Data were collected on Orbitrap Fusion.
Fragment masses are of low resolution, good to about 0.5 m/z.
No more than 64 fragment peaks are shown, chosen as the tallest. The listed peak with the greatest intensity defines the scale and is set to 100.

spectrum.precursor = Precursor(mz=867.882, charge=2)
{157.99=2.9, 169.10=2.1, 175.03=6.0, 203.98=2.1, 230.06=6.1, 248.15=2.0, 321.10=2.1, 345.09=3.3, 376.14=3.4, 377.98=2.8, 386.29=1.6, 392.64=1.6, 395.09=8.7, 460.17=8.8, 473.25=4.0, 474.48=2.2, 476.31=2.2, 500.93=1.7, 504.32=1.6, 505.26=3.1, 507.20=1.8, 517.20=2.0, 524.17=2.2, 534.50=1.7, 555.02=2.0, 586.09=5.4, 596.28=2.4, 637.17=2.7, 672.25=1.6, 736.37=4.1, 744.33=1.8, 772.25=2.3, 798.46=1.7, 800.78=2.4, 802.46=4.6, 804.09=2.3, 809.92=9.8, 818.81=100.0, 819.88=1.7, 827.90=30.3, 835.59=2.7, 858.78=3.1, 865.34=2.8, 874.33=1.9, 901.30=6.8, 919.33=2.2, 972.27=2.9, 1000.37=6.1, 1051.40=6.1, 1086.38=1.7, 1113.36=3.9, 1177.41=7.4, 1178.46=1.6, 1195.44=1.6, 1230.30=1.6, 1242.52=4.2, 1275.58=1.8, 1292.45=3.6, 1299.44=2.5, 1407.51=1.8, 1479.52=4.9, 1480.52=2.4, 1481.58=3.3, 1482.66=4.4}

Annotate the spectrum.
175.03 → y1 +R
395.09 → y3 +GY
524.17 → y4 +E
637.17 → y5 +I
736.37 → y6 +V
865.34 → y7 +E
1051.40 → y8 +W
345.09 → b1 +[TMT6plex]-D
460.17 → b2 +D
517.20 → b3 +G
157.99 → y1-NH3
321.10 → y2-NH3
1177.41 → y10-H3PO4
1292.45 → y11-H3PO4
586.09 → b4-H3PO4
772.25 → b5-H3PO4
901.30 → b6-H3PO4
1000.37 → b7-H3PO4
1113.36 → b8-H3PO4
1242.52 → b9-H3PO4
1299.44 → b10-H3PO4
818.81 → p-H3PO4++
858.78 → p-H2O++
1178.46 → y10-H3PO4 M+1

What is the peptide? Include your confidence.
[TMT6plex]-DDGS[Phospho]WEVIEGYR [0.99]

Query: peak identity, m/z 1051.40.
Peak at m/z 1051.40, assigned y8: the last 8 residues (WEVIEGYR), charge 1+.

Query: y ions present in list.
y1, y3, y4, y5, y6, y7 and y8.